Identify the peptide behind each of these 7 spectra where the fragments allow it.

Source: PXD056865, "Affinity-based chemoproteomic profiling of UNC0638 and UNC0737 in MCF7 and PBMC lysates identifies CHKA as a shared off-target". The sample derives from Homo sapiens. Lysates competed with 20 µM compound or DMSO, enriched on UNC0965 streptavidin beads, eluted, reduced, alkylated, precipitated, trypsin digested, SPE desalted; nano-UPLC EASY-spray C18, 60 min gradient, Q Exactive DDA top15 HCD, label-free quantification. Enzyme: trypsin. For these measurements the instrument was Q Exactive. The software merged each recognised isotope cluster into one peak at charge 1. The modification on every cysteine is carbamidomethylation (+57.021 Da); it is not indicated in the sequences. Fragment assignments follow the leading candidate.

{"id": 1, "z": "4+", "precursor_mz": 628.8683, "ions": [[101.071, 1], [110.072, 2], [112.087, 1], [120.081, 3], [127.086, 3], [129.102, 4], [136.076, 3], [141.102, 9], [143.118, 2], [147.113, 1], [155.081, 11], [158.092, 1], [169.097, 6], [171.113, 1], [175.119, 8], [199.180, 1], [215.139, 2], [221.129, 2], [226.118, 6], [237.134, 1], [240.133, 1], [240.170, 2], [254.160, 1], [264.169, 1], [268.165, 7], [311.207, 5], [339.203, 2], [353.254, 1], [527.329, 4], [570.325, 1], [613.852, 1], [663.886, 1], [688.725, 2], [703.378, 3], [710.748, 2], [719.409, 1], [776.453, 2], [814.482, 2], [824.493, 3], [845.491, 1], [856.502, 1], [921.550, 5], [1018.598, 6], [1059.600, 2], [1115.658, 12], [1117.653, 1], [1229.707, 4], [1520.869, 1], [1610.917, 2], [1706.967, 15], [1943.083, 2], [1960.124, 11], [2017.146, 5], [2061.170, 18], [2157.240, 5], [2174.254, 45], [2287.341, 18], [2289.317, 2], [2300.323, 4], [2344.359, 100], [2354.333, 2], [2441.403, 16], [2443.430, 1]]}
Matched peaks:
y1+	175.119
y5+	527.329
y5++	264.169
y8+	824.493
y9+	921.550
y10+	1018.598
y11+	1115.658
y17+	1706.967
y19+	1960.124
y20+	2061.170
y21+	2174.254
y22+	2287.341
y23+	2344.359
y24+	2441.403
y24+++	814.482
b2+	169.097
b3+	226.118
b4+	339.203
y1-NH3+	158.092
y19-NH3+	1943.083
y21-NH3+	2157.240
a2+	141.102
a4+	311.207
int(PG-CO)	127.086
int(GL-CO)	143.118
int(PG)	155.081
int(GL)	171.113
int(LT)	215.139
int(PAA)	240.133
int(PR)	254.160
int(PGL)	268.165
imm. R-NH3	112.087
Likeliest peptide: APGLLTPRPPGSPRPPPPVTPAALR
Reliability: 0.99
Runners-up: none
Mass error: +0.1 ppm; Stretches of unproven order: P7-R8, P9-R14, P18-T20, P21-L24

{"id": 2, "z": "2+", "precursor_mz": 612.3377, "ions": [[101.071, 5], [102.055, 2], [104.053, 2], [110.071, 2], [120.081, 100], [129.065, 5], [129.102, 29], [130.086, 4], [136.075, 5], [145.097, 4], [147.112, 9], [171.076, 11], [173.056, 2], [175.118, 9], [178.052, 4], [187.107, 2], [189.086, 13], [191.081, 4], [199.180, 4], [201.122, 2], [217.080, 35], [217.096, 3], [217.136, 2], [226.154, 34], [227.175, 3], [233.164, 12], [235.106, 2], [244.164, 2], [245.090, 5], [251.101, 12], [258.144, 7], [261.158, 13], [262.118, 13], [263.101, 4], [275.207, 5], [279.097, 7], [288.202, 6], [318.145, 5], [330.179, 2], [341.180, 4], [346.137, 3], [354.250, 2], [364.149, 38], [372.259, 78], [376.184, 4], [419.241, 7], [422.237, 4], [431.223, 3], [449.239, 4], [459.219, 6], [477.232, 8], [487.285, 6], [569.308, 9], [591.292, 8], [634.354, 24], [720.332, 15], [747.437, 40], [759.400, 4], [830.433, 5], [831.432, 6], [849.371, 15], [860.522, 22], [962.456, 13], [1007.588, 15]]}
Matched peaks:
y1+	147.112
y2+	275.207
y3+	372.259
y4+	487.285
y5+	634.354
y6+	747.437
y7+	860.522
y8+	1007.588
b2+	217.080
b3+	364.149
b4+	477.232
y1-H2O+	129.102
y1-NH3+	130.086
y3-H2O+	354.250
b3-H2O+	346.137
b4-H2O+	459.219
a2+	189.086
a4+	449.239
int(LI-CO)	199.180
int(PK)	226.154
int(LI)	227.175
int(FL-CO)	233.164
int(DF-CO)	235.106
int(FL)	261.158
int(DF)	263.101
int(DPK)	341.180
int(DFL)	376.184
imm. F	120.081
Likeliest peptide: TDFLIFDPKK
Reliability: 0.99
Runners-up: none
Mass error: +0.9 ppm; Stretches of unproven order: T1-D2

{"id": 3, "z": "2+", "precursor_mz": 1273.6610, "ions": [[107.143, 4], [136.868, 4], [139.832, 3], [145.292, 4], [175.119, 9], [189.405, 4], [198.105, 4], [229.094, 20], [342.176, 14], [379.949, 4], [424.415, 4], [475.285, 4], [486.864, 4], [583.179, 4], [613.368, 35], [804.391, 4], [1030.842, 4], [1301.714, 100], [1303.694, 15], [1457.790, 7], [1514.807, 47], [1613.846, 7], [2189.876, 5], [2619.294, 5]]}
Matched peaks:
y1+	175.119
y5+	613.368
y11+	1301.714
y13+	1457.790
y14+	1514.807
b2+	229.094
b3+	342.176
b7+	804.391
Likeliest peptide: NNIDSIFEVGGVPYSVLEPVLER
Reliability: 0.90
Runners-up: none
Mass error: +0.4 ppm; Stretches of unproven order: D4-F7, E8-V9, G11-V12, P13-E18, P19-E22

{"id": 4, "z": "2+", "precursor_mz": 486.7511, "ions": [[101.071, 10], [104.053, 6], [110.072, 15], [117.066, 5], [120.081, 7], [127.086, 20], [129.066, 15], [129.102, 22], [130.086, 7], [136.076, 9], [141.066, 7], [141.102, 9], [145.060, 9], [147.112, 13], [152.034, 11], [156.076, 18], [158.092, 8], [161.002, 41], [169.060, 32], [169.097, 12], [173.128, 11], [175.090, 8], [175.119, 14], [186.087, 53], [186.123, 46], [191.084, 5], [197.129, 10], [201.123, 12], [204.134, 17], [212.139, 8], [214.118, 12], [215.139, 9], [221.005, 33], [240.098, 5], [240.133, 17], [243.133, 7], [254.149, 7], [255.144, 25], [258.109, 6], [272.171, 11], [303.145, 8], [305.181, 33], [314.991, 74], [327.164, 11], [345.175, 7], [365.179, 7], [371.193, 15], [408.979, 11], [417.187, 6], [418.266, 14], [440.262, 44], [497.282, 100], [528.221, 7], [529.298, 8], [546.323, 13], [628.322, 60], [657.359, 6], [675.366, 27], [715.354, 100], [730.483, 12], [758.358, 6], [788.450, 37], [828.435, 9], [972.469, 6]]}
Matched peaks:
y1+	175.119
y2+	272.171
y4+	440.262
y5+	497.282
y6+	628.322
y7+	715.354
y8+	828.435
b2+	145.060
b4+	345.175
y1-NH3+	158.092
y2-NH3+	255.144
b3-H2O+	240.133
b4-H2O+	327.164
a2+	117.066
imm. M	104.053
Likeliest peptide: GSLSMGPAPR
Reliability: 0.99
Runners-up: none
Mass error: +1.8 ppm; Stretches of unproven order: G1-S2, P7-A8

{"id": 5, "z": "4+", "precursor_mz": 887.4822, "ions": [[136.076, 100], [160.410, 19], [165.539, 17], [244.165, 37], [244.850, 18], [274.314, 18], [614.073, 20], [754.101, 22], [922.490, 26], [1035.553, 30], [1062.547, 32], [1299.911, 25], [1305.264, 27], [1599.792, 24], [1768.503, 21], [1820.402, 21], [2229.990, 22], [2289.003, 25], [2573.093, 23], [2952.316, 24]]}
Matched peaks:
y2+	244.165
y8+	922.490
y9+	1035.553
imm. Y	136.076
Likeliest peptide: DVDKFGNEITQLARPLPVEYLIIDITTTFPK
Reliability: 0.60
Runners-up: none

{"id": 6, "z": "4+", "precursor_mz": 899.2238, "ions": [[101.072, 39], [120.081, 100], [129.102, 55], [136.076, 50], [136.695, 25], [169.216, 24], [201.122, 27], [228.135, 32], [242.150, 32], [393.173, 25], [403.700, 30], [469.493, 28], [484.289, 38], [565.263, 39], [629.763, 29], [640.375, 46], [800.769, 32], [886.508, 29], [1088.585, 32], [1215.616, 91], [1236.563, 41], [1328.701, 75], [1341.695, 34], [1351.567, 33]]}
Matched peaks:
y4+	484.289
y6+	640.375
y8+	886.508
y11+	1215.616
y12+	1328.701
b5+	565.263
b12+	1236.563
y1-H2O+	129.102
int(SL)	201.122
int(QV)	228.135
int(IQ)	242.150
int(TYQ)	393.173
imm. F	120.081
imm. Y	136.076
Likeliest peptide: KTGDYPSLSATDIQVLALTYQLEAEFVGVSHLK
Reliability: 0.60
Runners-up: none

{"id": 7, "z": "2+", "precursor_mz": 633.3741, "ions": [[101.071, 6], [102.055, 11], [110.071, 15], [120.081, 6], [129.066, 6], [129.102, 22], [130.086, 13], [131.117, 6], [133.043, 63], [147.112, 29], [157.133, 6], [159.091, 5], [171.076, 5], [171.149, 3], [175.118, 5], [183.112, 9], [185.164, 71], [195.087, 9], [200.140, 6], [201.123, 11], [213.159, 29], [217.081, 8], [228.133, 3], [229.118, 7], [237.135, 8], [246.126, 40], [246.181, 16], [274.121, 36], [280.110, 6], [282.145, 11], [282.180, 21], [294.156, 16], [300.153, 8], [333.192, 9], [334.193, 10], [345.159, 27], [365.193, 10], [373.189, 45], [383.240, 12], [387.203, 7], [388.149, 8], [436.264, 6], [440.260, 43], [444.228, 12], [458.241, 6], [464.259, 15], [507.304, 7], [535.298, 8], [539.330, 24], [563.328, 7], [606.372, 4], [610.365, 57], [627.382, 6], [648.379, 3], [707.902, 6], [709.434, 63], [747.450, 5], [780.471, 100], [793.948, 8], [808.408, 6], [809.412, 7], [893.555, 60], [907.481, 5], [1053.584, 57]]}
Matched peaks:
y1+	147.112
y2+	246.181
y3+	383.240
y4+	440.260
y5+	539.330
y6+	610.365
y7+	709.434
y8+	780.471
y9+	893.555
y10+	1053.584
b2+	213.159
b3+	373.189
y1-H2O+	129.102
y1-NH3+	130.086
a2+	185.164
int(GH)	195.087
int(AVG)	228.133
int(HV)	237.135
int(LC-CO)	246.126
int(LC)	274.121
int(VGH)	294.156
int(CLA)	345.159
int(AVGH)	365.193
int(LCL)	387.203
int(CLAV)	444.228
int(LCLA)	458.241
imm. H	110.071
imm. C(cam)	133.043
Likeliest peptide: VLCLAVAVGHVK
Reliability: 0.99
Runners-up: none
Mass error: +0.9 ppm; Stretches of unproven order: V1-L2